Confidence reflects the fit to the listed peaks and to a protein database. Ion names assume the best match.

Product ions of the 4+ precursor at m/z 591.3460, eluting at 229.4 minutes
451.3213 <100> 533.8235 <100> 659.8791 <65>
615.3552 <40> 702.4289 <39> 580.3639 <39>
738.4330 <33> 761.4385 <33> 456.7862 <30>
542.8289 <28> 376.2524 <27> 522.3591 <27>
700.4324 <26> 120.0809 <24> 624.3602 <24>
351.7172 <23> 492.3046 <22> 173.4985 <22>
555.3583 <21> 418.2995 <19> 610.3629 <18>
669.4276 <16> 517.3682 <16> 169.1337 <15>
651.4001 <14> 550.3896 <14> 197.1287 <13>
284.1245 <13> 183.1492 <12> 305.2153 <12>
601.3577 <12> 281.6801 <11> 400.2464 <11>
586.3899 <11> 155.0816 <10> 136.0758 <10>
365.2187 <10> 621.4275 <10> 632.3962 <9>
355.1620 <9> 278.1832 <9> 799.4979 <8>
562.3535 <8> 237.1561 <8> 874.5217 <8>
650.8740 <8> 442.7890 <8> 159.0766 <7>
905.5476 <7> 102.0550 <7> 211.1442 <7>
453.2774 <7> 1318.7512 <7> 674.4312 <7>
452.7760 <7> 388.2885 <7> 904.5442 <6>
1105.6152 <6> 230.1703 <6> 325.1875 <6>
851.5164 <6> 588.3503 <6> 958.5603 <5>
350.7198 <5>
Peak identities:
* 451.3213 = y_1+
* 376.2524 = b_1+
* 700.4324 = b_4+
* 120.0809 = F immonium
* 550.3896 = y_2+
* 284.1245 = PGE internal
* 305.2153 = cleaved tag
* 601.3577 = y_9++
* 586.3899 = b_3+
* 365.2187 = PLPG internal
* 621.4275 = y_3+
* 355.1620 = PGEA internal
* 799.4979 = b_5+
* 102.0550 = E immonium
* 453.2774 = y_6++ iso1
* 452.7760 = y_6++
* 904.5442 = y_6+
* 325.1875 = PLN internal
Suggested sequence: (+304.21)-APLNVQFSSPLPGEAVK(+304.21)
Estimated probability: 99%
Mods: a TMTpro tag on the N-terminus and a TMTpro tag on K17
Calculated monoisotopic mass: 2361.3553 Da
Intensity explained: 27%
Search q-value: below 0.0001
From protein: Filamin-B (Flnb, Q80X90)
Probably co-isolated: (+304.21)-IHFPLATYAPVISAEK(+304.21), charge 4, m/z 592.10; its peaks: b_2+ 555.3583, y_2+ 580.3639, y_3+ 651.4001, b_3+ 702.4289, y_4+ 738.4330, y_5+ 851.5164, b_9+ 1318.7512

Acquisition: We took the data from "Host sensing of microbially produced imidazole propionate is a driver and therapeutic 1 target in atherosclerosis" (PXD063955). The sample was sourced from Mus musculus. Proteolysis was carried out with trypsin. Instrument = Orbitrap Fusion; fragmentation = HCD.